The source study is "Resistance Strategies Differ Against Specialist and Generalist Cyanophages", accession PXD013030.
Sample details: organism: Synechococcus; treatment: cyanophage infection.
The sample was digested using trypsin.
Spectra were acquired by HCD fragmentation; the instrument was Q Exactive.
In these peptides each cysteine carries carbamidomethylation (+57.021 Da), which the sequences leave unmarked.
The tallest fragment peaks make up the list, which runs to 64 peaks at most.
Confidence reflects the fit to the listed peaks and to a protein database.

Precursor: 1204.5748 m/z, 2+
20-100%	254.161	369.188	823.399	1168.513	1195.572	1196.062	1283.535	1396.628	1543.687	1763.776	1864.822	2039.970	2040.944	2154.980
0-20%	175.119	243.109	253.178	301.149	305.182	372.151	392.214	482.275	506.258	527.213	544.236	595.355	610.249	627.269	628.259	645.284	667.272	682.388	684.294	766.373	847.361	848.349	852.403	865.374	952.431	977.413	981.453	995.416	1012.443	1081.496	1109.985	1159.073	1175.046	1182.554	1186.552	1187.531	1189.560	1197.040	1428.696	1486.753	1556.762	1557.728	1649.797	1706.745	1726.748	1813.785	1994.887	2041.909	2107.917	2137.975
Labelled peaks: no ion series assigned
Proposed peptides: no reliable match